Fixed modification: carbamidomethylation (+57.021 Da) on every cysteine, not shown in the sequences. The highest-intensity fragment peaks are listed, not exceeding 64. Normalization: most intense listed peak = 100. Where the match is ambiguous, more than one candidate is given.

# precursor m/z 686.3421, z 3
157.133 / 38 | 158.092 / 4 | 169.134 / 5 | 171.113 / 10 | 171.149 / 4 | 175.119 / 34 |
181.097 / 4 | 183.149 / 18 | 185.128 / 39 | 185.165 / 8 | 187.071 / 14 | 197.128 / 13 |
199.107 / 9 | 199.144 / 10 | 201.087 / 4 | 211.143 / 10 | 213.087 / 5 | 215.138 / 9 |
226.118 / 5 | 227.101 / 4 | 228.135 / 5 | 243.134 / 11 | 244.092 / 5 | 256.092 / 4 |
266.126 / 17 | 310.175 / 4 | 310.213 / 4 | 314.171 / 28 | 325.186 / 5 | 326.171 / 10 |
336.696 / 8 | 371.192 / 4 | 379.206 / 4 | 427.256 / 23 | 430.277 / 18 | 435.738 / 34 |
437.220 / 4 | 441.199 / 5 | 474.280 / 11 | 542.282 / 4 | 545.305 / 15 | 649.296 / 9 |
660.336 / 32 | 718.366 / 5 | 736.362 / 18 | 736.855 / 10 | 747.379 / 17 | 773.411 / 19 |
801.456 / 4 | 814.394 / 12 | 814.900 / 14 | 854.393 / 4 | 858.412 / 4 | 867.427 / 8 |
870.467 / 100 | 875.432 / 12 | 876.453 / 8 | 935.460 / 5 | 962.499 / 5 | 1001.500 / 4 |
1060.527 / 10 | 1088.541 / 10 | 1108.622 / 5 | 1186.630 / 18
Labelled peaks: [(870.467, "y8"), (185.128, "b2"), (157.133, "a2"), (435.738, "y8^2"), (175.119, "y1"), (660.336, "y6"), (314.171, "b3"), (427.256, "b4"), (773.411, "y7"), (183.149, "PL-CO internal"), (430.277, "y4"), (545.305, "y5"), (187.071, "DA internal"), (243.134, "IE internal"), (326.171, "PLD internal"), (211.143, "PL internal"), (1088.541, "y10"), (215.138, "IE-CO internal"), (244.092, "DAG internal"), (441.199, "PLDD internal"), (1001.500, "y9"), (371.192, "DLAA internal"), (158.092, "y1-NH3")]
Proposed peptide: AIELIDAGGESMPLDDLAAR
Confidence in the match: very strong
PTMs: none
Mass error: -5.0 ppm
Explained intensity: 61%
Bonds covered: 11 of 19
Taxon: Ruegeria pomeroyi
Another precursor seems to contribute: AGHIPM(+15.99)LMPTLQSADLWR/3 at m/z 685.01, with b3 266.126, b4 379.206, y3 474.280, y6 747.379, b8 867.427, y7 875.432

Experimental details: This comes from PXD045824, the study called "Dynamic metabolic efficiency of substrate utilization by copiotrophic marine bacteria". Species listed for the study: Alteromonas macleodii and Ruegeria pomeroyi DSS-3. Sample details: strain: DSS-3; material: cells; medium: acetate. For digestion, trypsin was used. What were the spectra measured on? Orbitrap Fusion.